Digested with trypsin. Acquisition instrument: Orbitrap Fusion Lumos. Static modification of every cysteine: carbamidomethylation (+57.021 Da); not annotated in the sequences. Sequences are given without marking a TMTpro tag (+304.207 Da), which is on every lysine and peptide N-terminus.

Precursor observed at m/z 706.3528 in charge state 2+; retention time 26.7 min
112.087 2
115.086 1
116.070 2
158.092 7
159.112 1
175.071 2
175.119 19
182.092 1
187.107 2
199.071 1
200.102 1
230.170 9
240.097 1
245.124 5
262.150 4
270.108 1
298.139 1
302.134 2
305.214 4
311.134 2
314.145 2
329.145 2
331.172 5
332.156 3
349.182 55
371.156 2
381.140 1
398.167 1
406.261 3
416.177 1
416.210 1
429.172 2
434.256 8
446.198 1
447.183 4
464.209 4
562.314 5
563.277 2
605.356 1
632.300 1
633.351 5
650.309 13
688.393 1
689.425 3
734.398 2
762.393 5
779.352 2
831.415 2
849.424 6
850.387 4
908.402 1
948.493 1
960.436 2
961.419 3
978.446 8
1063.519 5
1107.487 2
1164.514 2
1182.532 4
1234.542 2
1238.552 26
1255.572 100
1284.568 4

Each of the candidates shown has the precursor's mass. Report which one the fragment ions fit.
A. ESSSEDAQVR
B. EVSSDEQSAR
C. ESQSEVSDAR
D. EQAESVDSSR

It is D, EQAESVDSSR. The matched b and y ions number 3 for A, 3 for B, 3 for C and 16 for D.

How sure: near certain
Labelled peaks:
| m/z | ion |
|---|---|
| 349.182 | y3+ |
| 175.119 | y1+ |
| 650.309 | y6+ |
| 978.446 | y9+ |
| 434.256 | b1+ |
| 158.092 | y1-NH3+ |
| 849.424 | b5+ |
| 633.351 | b3+ |
| 245.124 | y2-NH3+ |
| 762.393 | b4+ |
| 562.314 | b2+ |
| 1063.519 | b7+ |
| 331.172 | y3-H2O+ |
| 447.183 | y4-NH3+ |
| 305.214 | intact tag |
| 850.387 | y8+ |
| 464.209 | y4+ |
| 262.150 | y2+ |
| 332.156 | y3-NH3+ |
| 406.261 | a1+ |
| 961.419 | y9-NH3+ |
| 831.415 | b5-H2O+ |
| 779.352 | y7+ |
| 112.087 | Imm-R-NH3 |
| 329.145 | QAE internal |
| 175.071 | SS internal |
| 563.277 | y5+ |
| 311.134 | QAE-H2O internal |
| 734.398 | a4+ |
| 960.436 | y9-H2O+ |
| 302.134 | SVD internal |
| 187.107 | SV internal |
| 605.356 | a3+ |
| 200.102 | QA internal |
| 416.177 | QAES internal |
| 446.198 | y4-H2O+ |
| 159.112 | SV-CO internal |
| 948.493 | b6+ |
| 632.300 | y6-H2O+ |